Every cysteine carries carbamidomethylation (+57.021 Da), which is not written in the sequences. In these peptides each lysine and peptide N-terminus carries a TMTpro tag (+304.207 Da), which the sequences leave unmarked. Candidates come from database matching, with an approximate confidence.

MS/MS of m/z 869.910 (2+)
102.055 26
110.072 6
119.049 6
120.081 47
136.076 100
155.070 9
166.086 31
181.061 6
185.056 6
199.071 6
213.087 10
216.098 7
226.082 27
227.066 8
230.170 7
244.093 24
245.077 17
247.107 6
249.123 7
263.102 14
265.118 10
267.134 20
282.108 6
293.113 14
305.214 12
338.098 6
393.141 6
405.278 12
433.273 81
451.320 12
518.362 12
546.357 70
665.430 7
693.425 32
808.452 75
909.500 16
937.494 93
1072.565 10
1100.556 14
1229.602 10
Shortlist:
  QIFDEYENETF (0.99)
PTMs: only the fixed ones
Chemical formula: C73[13C]7H112N14[15N]2O27
Monoisotopic mass: 1737.8058 Da
Protein's organism: Homo sapiens
Measured neutral mass: 1737.805 Da
Cleavage: one end was not made by the enzyme
Matched peaks:
immonium E	102.055
immonium F	120.081
immonium Y	136.076
y1	166.086
int. EN-CO	216.098
int. EN-H2O	226.082
int. DE-H2O	227.066
int. EN	244.093
int. DE	245.077
y2-H2O	249.123
int. FD	263.102
int. EY-CO	265.118
y2	267.134
int. EY	293.113
whole tag	305.214
a1	405.278
b1	433.273
a2	518.362
b2	546.357
a3	665.430
b3	693.425
b4	808.452
a5	909.500
b5	937.494
a6	1072.565
b6	1100.556
b7	1229.602

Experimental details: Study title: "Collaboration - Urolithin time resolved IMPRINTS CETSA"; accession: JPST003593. The biological source of the sample is Homo sapiens. The sample: strain: HEK293; material: cells; fraction: 2. The proteins were cleaved with trypsin. Recorded with HCD fragmentation (instrument: Q Exactive).